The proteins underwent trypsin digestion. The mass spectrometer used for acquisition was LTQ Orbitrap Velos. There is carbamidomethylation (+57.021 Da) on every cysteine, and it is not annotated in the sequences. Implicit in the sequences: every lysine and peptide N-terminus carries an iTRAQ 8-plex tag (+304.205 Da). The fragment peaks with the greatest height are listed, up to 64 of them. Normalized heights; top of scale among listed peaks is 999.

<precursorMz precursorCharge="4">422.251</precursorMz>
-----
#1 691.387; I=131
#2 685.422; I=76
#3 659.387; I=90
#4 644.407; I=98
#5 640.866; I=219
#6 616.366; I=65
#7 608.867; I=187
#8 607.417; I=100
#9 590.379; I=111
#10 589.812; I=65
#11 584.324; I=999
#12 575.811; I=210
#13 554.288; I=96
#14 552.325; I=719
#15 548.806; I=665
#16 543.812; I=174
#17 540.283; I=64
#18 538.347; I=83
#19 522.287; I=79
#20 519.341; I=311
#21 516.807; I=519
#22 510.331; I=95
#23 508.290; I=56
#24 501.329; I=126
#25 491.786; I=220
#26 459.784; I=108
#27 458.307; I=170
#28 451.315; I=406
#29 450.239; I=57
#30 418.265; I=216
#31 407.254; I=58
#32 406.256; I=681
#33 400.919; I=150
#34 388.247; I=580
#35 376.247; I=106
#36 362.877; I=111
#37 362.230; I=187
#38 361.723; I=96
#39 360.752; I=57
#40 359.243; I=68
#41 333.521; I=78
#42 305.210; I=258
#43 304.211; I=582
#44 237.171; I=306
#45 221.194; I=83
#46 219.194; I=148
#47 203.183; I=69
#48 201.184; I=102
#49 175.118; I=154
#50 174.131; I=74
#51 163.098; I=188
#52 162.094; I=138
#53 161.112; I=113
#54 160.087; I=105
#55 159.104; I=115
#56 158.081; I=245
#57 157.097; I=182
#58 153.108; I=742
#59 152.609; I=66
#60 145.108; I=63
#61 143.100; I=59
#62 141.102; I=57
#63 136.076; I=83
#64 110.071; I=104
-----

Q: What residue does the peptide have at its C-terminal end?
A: That is arginine (R).

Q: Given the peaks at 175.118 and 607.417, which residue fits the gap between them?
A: The two peaks differ by 432.299; this matches lysine (K) with an iTRAQ 8-plex tag, residue mass 432.300.

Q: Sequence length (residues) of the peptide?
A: Residues: 9.

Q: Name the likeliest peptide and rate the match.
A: TIANM(ox)LDKR
Confidence: 0.99

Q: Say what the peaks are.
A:
y1: 175.118
y2 2+: 304.211
whole tag: 305.210
y3 2+: 361.723
b1: 406.256
y4 2+: 418.265
y5-CH4SO 2+: 459.784
y5 2+: 491.786
b2-H2O: 501.329
y6-CH4SO 2+: 516.807
b2: 519.341
y6 2+: 548.806
y7-CH4SO 2+: 552.325
y7-NH3 2+: 575.811
y7 2+: 584.324
b3: 590.379
y2: 607.417
y8-CH4SO 2+: 608.867
y8 2+: 640.866

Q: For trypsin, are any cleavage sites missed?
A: The count is 1, after K8.